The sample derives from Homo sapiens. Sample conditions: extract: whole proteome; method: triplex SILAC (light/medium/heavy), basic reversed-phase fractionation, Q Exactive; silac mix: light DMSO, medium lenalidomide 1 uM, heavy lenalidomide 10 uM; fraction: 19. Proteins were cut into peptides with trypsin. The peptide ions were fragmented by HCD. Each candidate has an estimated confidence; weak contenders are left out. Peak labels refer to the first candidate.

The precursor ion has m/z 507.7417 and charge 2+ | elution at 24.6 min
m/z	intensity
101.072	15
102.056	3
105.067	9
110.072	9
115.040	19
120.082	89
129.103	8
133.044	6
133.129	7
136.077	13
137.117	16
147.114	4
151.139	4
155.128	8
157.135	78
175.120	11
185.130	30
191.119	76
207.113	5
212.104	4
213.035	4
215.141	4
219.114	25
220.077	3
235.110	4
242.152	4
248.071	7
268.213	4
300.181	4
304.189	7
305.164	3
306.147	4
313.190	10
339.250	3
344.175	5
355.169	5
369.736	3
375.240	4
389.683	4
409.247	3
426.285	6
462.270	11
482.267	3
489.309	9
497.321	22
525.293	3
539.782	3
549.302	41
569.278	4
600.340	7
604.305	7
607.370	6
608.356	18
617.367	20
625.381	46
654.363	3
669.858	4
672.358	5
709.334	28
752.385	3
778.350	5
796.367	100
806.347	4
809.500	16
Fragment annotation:
175.120,y1
375.240,y3
462.270,y4
549.302,y5
709.334,y6
355.169,y6 2+
796.367,y7
219.114,b2
306.147,b3
778.350,y7-H2O
389.683,y7-H2O 2+
191.119,a2
207.113,int FS-CO
220.077,int SC[+57.0215]-CO
235.110,int FS
248.071,int SC[+57.0215]
120.082,immonium F
133.044,immonium C(cam)
Assignment: AFSC[+57.0215]SSSIR
Estimated probability: 50%
Runners-up: AFSC[+57.0215]SSSLR, probability 50%
These differ only by I and L, which have the same mass.